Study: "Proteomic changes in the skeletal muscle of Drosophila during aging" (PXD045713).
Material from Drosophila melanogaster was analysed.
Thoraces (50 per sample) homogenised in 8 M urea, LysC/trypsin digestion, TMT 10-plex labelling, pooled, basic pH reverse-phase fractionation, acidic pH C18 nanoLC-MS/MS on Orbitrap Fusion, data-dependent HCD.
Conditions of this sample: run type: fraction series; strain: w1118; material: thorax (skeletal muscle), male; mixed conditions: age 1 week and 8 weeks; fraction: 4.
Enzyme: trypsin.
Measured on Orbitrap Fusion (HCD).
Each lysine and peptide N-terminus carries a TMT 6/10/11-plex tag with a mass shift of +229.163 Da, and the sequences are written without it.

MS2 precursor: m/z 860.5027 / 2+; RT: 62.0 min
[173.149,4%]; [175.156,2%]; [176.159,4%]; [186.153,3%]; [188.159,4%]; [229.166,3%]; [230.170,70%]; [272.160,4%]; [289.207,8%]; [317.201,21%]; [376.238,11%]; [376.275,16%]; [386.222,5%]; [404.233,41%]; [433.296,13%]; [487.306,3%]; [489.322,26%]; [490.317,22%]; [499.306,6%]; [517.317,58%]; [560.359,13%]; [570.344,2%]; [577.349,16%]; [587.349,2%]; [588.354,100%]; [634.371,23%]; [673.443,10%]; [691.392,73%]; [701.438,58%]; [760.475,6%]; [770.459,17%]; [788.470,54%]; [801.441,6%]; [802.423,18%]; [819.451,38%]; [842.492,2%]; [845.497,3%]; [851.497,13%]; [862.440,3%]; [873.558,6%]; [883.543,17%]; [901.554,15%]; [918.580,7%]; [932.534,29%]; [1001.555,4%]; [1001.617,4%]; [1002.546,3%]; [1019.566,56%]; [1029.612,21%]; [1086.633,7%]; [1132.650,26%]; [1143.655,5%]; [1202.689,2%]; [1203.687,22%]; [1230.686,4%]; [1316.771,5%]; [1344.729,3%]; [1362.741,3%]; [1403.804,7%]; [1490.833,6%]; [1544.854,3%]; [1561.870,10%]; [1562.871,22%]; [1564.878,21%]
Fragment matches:
* 376.275 = y1
* 433.296 = y2
* 490.317 = y3
* 577.349 = y4
* 634.371 = y5
* 691.392 = y6
* 819.451 = y7
* 932.534 = y8
* 1019.566 = y9
* 1132.650 = y10
* 1203.687 = y11
* 1316.771 = y12
* 1403.804 = y13
* 317.201 = b1
* 404.233 = b2
* 517.317 = b3
* 588.354 = b4
* 701.438 = b5
* 788.470 = b6
* 901.554 = b7
* 1029.612 = b8
* 1086.633 = b9
* 1143.655 = b10
* 1230.686 = b11
* 1344.729 = b13
* 801.441 = y7-H2O
* 802.423 = y7-NH3
* 1001.555 = y9-H2O
* 1002.546 = y9-NH3
* 386.222 = b2-H2O
* 499.306 = b3-H2O
* 570.344 = b4-H2O
* 770.459 = b6-H2O
* 883.543 = b7-H2O
* 289.207 = a1
* 376.238 = a2
* 489.322 = a3
* 560.359 = a4
* 673.443 = a5
* 760.475 = a6
* 873.558 = a7
* 1001.617 = a8
* 1202.689 = a11
* 851.497 = parent-H2O^2
* 272.160 = SLA internal
* 230.170 = intact tag
Candidate: SSLALSLQGGSGGK
How sure: 99%
Formula: C68[13C]8H132N18[15N]2O24
Theoretical neutral mass: 1718.9932 Da
Error: -1.4 ppm
Protein match: Microtubule-associated protein futsch (futsch, Q9W596)
Location: 2655-2668
Order not shown by the fragments: none